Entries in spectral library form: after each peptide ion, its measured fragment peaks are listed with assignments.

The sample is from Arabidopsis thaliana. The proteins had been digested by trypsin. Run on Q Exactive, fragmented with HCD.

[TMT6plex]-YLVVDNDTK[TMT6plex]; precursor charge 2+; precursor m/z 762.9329
111.506	5	?
146.991	5	?
157.166	4	?
162.364	5	?
175.119	16	?
188.159	5	?
226.725	100	?
230.169	68	intact tag
248.180	18	?
341.573	6	?
345.194	7	y_4-NH3++
365.239	12	a_1
376.274	25	y_1
393.233	21	b_1
475.343	5	?
477.317	31	y_2
487.269	13	?
506.319	27	b_2
577.399	6	a_3
605.384	24	b_3
650.339	9	?
705.423	6	?
706.387	22	y_4
731.902	6	?
819.481	17	b_5
821.414	10	y_5
920.479	9	y_6
1019.563	10	y_7
1048.539	10	b_7
1049.529	5	b_7 M+1
1133.658	6	?
1149.580	6	b_8
1183.941	5	?
1295.695	7	?
1365.665	6	?
1366.716	9	?
1367.711	19	?
1370.754	14	?
Probability: 0.99

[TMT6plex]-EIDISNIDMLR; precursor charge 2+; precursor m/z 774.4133
110.071	24	?
116.070	6	?
120.080	27	?
136.075	14	?
159.092	7	?
173.148	6	?
175.118	41	y_1
183.149	7	?
188.158	6	?
212.102	6	?
226.701	23	?
226.733	45	?
230.169	100	intact tag
248.179	45	?
271.177	6	y_2-NH3
301.206	10	?
301.245	5	?
329.239	9	?
331.219	15	a_1
343.249	7	?
345.199	5	?
350.712	6	?
359.213	20	b_1
365.235	6	?
376.273	33	?
419.241	44	y_3
432.245	5	?
472.297	9	b_2
473.322	10	?
482.278	6	?
560.307	9	?
570.383	9	?
587.322	48	b_3
587.429	6	?
602.320	6	?
633.415	7	?
634.391	5	?
645.417	6	?
647.348	6	y_5
674.378	5	?
700.405	17	b_4
759.459	5	?
761.383	6	y_6
765.914	7	prec-NH3++
788.429	5	?
901.479	10	b_6
902.461	12	?
903.477	5	?
915.523	6	?
961.514	25	y_8
962.503	13	y_8 M+1
986.585	6	?
1001.518	7	?
1076.549	12	y_9
1129.599	19	b_8
1189.625	10	y_10
1190.646	7	y_10 M+1
1318.684	6	?
1319.715	5	?
1373.689	6	b_10
1389.743	10	?
1390.713	21	?
1391.706	26	?
1393.730	19	?
Probability: 0.99